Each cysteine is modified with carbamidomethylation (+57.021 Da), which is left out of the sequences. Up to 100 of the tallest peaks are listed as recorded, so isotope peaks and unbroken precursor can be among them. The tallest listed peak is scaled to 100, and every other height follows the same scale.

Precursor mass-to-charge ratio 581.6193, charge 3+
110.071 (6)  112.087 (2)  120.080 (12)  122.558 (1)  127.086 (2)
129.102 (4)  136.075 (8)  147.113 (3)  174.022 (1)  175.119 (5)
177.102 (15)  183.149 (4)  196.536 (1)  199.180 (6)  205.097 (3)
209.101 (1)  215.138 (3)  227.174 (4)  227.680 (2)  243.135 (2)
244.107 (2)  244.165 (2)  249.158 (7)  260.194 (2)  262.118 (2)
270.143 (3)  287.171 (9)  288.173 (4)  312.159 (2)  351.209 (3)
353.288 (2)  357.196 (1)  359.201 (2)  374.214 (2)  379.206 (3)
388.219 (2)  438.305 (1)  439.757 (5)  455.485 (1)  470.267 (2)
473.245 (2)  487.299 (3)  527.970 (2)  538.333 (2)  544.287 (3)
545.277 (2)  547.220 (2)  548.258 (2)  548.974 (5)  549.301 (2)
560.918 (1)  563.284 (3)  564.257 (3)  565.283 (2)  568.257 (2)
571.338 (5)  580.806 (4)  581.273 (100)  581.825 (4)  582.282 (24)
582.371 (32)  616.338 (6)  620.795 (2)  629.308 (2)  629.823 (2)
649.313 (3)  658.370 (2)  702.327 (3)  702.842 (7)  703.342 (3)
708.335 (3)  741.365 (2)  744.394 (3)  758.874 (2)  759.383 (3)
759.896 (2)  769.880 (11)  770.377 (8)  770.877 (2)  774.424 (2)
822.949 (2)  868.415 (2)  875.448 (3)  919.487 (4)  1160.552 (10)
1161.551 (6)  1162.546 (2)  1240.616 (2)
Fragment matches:
175.119: y(1)
374.214: y(3)
487.299: y(4)
616.338: y(5)
744.394: y(6)
875.448: y(7)
1160.552: y(10)
649.313: y(11) 2+
741.365: y(13) 2+
769.880: y(14) 2+
205.097: b(2)
262.118: b(3)
868.415: b(9)
564.257: b(11) 2+
470.267: y(4)-NH3
244.107: b(3)-H2O
357.196: b(4)-H2O
565.283: b(6)-H2O
177.102: a(2)
379.206: int GLAH
110.071: imm H
112.087: imm R-NH3
120.080: imm F
770.377: y(14) 2+ isotope
770.877: y(14) 2+ 2nd isotope
1161.551: y(10) isotope
1162.546: y(10) 2nd isotope
Likeliest peptide: GFGLAHPGMMQELQAR (99%)
Elemental formula: C75H119N23O21S2
Calculated monoisotopic mass: 1741.8392 Da
Precursor error: -1.8 ppm
Intensity explained: 27%
Observed mass: 1741.836 Da
Termini: one end was not made by the enzyme
Order taken from the database: G1-F2, L4-A5, P7-M9, Q14-A15

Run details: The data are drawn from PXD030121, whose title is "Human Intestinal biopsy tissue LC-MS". The sample was obtained from Homo sapiens. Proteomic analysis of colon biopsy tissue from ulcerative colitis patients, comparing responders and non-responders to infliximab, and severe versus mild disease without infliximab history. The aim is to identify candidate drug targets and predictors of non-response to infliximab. Recorded for this sample: material: colon biopsy tissue; clinical group: severe ulcerative colitis; treatment: none (no infliximab history). Peptides were generated by digestion with trypsin. Acquisition details: instrument Orbitrap Exploris 480, fragmentation HCD.